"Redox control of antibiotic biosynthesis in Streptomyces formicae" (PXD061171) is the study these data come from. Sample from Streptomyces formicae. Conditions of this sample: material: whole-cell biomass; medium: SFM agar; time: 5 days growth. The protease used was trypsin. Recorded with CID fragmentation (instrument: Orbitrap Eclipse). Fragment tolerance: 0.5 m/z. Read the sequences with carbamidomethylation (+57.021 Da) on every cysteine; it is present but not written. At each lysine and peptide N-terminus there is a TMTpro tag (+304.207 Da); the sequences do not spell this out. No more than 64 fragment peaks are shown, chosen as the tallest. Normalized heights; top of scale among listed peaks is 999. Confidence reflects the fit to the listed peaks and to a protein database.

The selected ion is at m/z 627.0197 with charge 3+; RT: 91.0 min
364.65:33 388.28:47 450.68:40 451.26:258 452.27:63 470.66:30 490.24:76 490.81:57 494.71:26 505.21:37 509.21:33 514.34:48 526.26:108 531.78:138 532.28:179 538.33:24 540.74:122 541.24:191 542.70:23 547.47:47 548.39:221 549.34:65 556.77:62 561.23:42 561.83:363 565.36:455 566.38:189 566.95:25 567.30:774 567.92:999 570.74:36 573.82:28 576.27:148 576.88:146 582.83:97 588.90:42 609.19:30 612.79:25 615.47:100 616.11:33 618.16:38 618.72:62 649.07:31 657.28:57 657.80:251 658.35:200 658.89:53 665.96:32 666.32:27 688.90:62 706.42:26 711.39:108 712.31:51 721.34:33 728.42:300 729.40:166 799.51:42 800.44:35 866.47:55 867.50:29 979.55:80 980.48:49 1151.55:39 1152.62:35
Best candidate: ALDDFLTAYNK
P(correct): 0.99
Not ruled out: none in contention
Precursor error: -0.6 ppm | Explained intensity: 51% | Backbone bonds with an ion: 6 of 10 | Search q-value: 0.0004 | Protein match: DUF8094 domain-containing protein (KY5_2277, A0A291Q727) | Organism: Streptomyces formicae | Precursor neutral mass: 1878.037 Da
Identified fragments:
mz,ion
451.26,y1
452.27,y1 isotope
531.78,b7-H2O++
541.24,b7++
548.39,y2-NH3
549.34,y2-NH3 isotope
565.36,y2
566.38,y2 isotope
567.30,b8-H2O++
576.27,b8++ or a3
657.80,b9++
711.39,y3-NH3
712.31,y3-NH3 isotope
728.42,y3
729.40,y3 isotope
799.51,y4
866.47,b5
867.50,b5 isotope
979.55,b6
980.48,b6 isotope
1151.55,b8
1152.62,b8 isotope